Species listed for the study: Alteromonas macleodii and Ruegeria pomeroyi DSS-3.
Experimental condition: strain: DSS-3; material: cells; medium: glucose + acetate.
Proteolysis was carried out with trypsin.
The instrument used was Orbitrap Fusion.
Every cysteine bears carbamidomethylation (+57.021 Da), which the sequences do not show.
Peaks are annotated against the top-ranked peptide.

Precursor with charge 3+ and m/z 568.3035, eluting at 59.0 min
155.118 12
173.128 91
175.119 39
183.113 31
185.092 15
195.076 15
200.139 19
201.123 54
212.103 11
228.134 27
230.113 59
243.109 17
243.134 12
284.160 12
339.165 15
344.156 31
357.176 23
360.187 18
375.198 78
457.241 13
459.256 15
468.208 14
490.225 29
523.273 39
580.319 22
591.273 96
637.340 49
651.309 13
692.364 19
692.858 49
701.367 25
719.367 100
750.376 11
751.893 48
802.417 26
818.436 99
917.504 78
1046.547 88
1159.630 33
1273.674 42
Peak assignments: a2 at 173.13, y1 at 175.12, b2-H2O at 183.11, int NL-CO at 200.14, b2 at 201.12, int TQ-H2O at 212.10, int NL at 228.13, int TQ at 230.11, int QN at 243.11, int LE at 243.13, b3-H2O at 284.16, int NLE-H2O at 339.17, int TQN at 344.16, int NLE at 357.18, y6²⁺ at 360.19, y3 at 375.20, int TQNL at 457.24, y8²⁺ at 459.26, y4 at 490.23, y10²⁺ at 580.32, y5 at 591.27, y11²⁺ at 637.34, y12-H2O²⁺ at 692.36, y12-NH3²⁺ at 692.86, y12²⁺ at 701.37, y6 at 719.37, y13²⁺ at 751.89, y14²⁺ at 802.42, y7 at 818.44, y8 at 917.50, y9 at 1046.55, y10 at 1159.63, y11 at 1273.67
Candidates, best first:
1) VTTQNLEVVKTDAER, confident
Modified residues: none
Chemical formula: C71H123N21O27
Matched intensity: 92%
Bonds covered: 13 of 14
Protein match: Large ribosomal subunit protein uL3 (rplC, Q5LLU6)
Protein's organism: Ruegeria pomeroyi
Residues the ladder does not order: A13-E14